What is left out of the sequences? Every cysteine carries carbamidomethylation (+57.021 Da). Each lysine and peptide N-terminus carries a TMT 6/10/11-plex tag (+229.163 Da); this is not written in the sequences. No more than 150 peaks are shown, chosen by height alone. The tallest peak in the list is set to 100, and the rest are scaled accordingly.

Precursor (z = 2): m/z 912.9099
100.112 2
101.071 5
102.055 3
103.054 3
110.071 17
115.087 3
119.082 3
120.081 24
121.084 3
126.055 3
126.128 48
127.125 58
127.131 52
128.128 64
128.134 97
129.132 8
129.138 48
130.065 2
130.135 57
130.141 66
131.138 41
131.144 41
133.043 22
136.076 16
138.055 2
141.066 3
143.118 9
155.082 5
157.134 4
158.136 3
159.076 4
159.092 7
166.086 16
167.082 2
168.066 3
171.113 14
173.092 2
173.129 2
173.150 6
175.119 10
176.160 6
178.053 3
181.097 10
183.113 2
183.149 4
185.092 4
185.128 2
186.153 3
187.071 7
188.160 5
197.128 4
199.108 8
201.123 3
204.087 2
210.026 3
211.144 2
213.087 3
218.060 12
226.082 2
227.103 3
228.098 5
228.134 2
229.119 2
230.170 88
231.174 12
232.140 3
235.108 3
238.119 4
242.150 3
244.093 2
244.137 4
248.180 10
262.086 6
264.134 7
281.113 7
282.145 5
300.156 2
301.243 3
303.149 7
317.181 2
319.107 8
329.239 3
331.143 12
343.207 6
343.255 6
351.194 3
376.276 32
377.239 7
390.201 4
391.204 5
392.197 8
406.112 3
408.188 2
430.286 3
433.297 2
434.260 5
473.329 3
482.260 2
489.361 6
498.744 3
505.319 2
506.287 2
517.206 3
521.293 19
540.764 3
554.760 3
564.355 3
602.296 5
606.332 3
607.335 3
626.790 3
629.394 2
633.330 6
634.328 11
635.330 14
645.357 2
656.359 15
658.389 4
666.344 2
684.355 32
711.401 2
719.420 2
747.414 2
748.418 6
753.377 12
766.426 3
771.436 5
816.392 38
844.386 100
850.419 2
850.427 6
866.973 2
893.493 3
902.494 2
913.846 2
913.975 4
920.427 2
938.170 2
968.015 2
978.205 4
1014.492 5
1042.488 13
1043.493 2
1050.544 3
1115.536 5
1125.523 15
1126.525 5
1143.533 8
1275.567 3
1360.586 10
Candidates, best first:
1. FGSYCPTTCGIADF - high
Mods: only the fixed ones
Monoisotopic mass: 1823.8061 Da
Precursor error: -0.5 ppm
Intensity explained: 69%
Cleavages seen: 10 of 13
Source protein: Fibrinogen gamma chain (FGG, P02679)
Position in protein: 41-54
Taxon: Homo sapiens
Measured neutral mass: 1823.805 Da
Peptide ends: one end was not made by the enzyme
Order taken from the database: P6-T7, C9-G10, I11-A12
Fragment annotation:
120.081  imm. F
121.084  imm. F iso1
126.128  tag reporter
127.125  tag reporter
127.131  tag reporter
128.128  tag reporter
128.134  tag reporter
129.132  tag reporter
129.138  tag reporter
130.135  tag reporter
130.141  tag reporter
131.138  tag reporter
131.144  tag reporter
133.043  imm. C(cam)
136.076  imm. Y
166.086  y1
230.170  intact tag
231.174  intact tag iso1
242.150  GIA internal
281.113  y2
282.145  PTT-H2O internal
300.156  PTT internal
319.107  TCG internal
331.143  CGI internal
377.239  b1
434.260  b2
517.206  PTTCG internal
521.293  b3
656.359  a4
666.344  b4-H2O
684.355  b4
816.392  a5
844.386  b5
1014.492  a7
1042.488  b7
1043.493  b7 iso1
1115.536  a8
1125.523  b8-H2O
1126.525  b8-H2O iso1
1143.533  b8
1360.586  b10

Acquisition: The sample derives from Homo sapiens. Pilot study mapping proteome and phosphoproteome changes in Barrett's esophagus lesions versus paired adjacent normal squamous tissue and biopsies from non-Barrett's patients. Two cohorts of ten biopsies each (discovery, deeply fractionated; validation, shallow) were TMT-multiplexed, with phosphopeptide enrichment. Sample conditions: material: esophageal biopsy; multiplexed: Barrett's esophagus, paired adjacent normal and non-Barrett's control biopsies. Protein cleavage by trypsin. The mass spectrometer used for acquisition was Q Exactive HF-X. Fragment peaks have been charge-reduced to 1+ wherever their charge could be determined.